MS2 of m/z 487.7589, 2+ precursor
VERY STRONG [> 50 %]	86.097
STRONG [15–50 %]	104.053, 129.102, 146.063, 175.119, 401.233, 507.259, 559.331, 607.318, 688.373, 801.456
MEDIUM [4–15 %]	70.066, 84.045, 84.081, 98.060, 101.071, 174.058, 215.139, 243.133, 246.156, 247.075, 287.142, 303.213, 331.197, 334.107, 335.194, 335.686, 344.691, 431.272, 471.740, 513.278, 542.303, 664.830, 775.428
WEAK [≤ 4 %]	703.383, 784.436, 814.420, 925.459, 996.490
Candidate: (+42.01)-MIEQQKR - 99%
Mods: acetylation on the N-terminus; Calculated mass: 973.5015 Da; Precursor error: +1.8 ppm; Explained intensity: 72%; Backbone bonds with an ion: 6 of 6; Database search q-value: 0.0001; Source protein: U5 small nuclear ribonucleoprotein 40 kDa protein (Snrnp40, Q6PE01); Precursor neutral mass: 973.503 Da
Assigned peaks:
ion	m/z
imm E-H2O	84.045
imm K-NH3	84.081
imm L/I	86.097
imm Q	101.071
imm M	104.053
a1	146.063
b1	174.058
y1	175.119
IE-CO internal	215.139
IE internal	243.133
b2	287.142
y2	303.213
y5-H2O++	335.686
y5++	344.691
y6++	401.233
y3	431.272
y4-NH3	542.303
y4	559.331
y5	688.373
y6-NH3	784.436
y6	801.456

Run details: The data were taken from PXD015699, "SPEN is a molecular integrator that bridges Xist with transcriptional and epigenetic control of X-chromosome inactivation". This one is from Mus musculus. Experimental condition: material: nuclear extract; extract: GFP-trap immunoprecipitate. Digestion was done with trypsin. Acquisition details: instrument Q Exactive HF-X, fragmentation HCD.